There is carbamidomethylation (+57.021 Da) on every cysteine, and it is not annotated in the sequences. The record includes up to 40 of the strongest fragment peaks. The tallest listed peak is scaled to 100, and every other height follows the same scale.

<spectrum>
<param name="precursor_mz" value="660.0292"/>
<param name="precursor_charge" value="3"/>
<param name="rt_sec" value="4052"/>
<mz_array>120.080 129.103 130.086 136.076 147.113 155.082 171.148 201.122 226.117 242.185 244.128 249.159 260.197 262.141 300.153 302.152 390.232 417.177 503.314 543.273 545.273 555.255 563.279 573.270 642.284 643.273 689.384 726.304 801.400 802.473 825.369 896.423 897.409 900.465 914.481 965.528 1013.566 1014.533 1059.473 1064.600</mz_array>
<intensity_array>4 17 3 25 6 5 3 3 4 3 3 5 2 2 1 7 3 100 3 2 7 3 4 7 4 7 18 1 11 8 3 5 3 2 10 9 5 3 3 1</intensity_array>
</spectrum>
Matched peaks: 129.103 y1-H2O | 130.086 y1-NH3 | 136.076 Imm-Y | 147.113 y1 | 201.122 b2 | 244.128 y2-H2O | 262.141 y2 | 300.153 IGE internal | 390.232 y3 | 503.314 y4 | 689.384 y6 | 801.400 b7 | 802.473 y7 | 914.481 b8 | 965.528 y8 | 1013.566 b9 | 1064.600 y9
Possible peptides: {"ISEKDIDIVYIGEIKDK": "99%"}
Matched intensity: 41% | Bond coverage: 10 of 16 | Stretches of unproven order: I1-S2, E3-D7, G12-E13

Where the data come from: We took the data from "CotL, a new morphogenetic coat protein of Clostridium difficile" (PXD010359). Origin (species): Clostridioides difficile 630. Recorded for this sample: strain: 630; material: spores; extract: total spore proteins, urea 8 M. Proteins were subjected to digestion with trypsin. Peptides were fragmented with HCD and the spectra were recorded on Q Exactive HF.